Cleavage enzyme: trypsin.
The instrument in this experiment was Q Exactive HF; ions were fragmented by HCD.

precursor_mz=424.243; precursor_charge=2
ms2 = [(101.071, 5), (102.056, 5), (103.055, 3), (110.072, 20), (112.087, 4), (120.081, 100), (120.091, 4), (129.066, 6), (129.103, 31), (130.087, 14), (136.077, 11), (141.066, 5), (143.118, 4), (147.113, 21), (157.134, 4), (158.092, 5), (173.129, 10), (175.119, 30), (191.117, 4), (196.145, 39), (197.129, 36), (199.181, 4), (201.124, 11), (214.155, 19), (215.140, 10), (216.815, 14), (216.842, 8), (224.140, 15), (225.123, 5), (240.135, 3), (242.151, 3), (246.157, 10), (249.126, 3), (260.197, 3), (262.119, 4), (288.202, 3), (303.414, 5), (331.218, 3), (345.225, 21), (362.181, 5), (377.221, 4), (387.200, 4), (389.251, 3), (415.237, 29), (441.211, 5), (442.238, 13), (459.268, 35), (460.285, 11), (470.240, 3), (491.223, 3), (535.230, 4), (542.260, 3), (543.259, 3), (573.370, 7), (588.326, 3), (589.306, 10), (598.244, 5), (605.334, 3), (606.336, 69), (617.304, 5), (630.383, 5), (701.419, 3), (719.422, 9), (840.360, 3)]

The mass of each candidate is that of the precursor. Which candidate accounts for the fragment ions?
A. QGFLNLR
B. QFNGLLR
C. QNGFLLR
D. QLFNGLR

(D)
Ion matches (b and y): 3 for A, 3 for B, 3 for C and 7 for D.

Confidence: confident
Explained peaks: 120.081 = immonium F | 606.336 = y5 | 459.268 = y4 | 175.119 = y1 | 415.237 = precursor-H2O²⁺ | 345.225 = y3 | 214.155 = a2 | 224.140 = b2-H2O | 442.238 = y4-NH3 | 589.306 = y5-NH3 | 719.422 = y6 | 101.071 = a1 | 158.092 = y1-NH3 | 225.123 = b2-NH3 | 112.087 = immonium R-NH3 | 262.119 = internal FN | 543.259 = b5-NH3 | 242.151 = b2 | 288.202 = y2
Further peaks fit a co-eluting peptide: HMNSAGVLATLR (3+, m/z 423.90): 389.251 = y3 | 460.285 = y4 | 573.370 = y5 | 598.244 = b6